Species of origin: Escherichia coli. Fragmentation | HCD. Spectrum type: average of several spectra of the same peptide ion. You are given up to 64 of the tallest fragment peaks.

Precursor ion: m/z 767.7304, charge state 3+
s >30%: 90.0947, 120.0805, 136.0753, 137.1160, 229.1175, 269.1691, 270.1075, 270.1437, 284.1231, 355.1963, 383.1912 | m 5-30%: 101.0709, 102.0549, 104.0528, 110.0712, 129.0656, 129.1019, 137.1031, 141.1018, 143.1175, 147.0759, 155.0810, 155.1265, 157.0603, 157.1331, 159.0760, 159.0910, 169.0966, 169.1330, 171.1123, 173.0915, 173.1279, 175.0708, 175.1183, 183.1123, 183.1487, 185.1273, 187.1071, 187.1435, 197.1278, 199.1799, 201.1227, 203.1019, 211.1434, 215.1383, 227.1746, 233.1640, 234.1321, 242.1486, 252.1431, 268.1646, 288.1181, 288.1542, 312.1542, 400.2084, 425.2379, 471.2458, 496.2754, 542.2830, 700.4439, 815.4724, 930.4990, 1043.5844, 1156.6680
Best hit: SSILDATIFLADK(+8.01)NDFAAMNK(+8.01)
Reliability: fairly high
Mods: a heavy SILAC label on K13 and a heavy SILAC label on K21
Calculated monoisotopic mass: 2300.1693 Da
Protein: RutC family protein YoaB (yoaB, P0AEB7)
Residues: 58-78
Organism: Escherichia coli
What each peak is: 104.0528 (Imm-M) | 120.0805 (Imm-F) | 137.1160 (y_1-H2O) | 147.0759 (a_2) | 155.1265 (y_1) | 157.0603 (b_2-H2O) | 175.0708 (b_2) | 252.1431 (y_2-NH3) | 269.1691 (y_2) | 270.1075 (int(DAT-H2O)) | 270.1437 (b_3-H2O) | 288.1181 (int(DAT)) | 288.1542 (b_3) | 400.2084 (y_3) | 471.2458 (y_4) | 542.2830 (y_5)